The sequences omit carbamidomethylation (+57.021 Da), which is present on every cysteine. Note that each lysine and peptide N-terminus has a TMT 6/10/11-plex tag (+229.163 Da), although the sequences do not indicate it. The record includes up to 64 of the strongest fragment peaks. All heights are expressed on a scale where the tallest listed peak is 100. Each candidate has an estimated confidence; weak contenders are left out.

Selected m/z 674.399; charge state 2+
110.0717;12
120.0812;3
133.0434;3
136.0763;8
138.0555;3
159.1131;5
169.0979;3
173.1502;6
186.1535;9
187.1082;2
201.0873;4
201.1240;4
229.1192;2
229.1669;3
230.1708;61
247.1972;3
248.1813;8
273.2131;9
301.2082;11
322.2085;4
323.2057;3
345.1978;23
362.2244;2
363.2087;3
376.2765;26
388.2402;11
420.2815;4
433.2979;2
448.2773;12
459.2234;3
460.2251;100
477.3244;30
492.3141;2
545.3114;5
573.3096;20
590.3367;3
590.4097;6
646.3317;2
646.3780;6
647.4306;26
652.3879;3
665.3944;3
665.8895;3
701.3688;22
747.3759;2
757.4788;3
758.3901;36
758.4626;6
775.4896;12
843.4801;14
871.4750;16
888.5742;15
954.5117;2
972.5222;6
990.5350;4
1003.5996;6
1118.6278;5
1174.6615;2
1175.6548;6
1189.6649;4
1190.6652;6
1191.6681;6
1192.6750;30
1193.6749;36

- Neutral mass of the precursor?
  1346.783 Da, which is the difference m/z − 1.00728 multiplied by 2.

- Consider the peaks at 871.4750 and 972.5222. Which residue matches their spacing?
  It works out to 101.0472, which fits threonine (T) (residue mass 101.0477).

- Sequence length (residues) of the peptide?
  Its length is 8 residues.

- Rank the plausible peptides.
  #1 DN(deam)IQGITK: 99%

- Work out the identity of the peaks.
  460.23 b2, 230.17 tag ion, 758.39 b5, 477.32 y2, 376.28 y1, 647.43 y4, 345.20 b1, 701.37 b4, 573.31 b3, 871.48 b6, 888.57 y6, 843.48 a6, 775.49 y5, 590.41 y3, 972.52 b7, 1003.60 y7, 758.46 y5-NH3, 545.31 a3, 201.12 int N(deam)I-CO, 757.48 y5-H2O, 665.89 precursor-NH3^2+, 665.39 precursor-H2O^2+, 954.51 b7-H2O, 229.12 int N(deam)I

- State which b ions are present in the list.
  b1, b2, b3, b4, b5, b6 and b7.

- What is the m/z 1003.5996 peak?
  Identity of m/z 1003.5996: y7 - the last 7 residues (NIQGITK), charge 1+.

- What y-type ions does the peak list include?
  y1, y2, y3, y4, y5, y6 and y7.

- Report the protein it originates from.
  Histone H4 (H4c1, P62806), residues 25 to 32.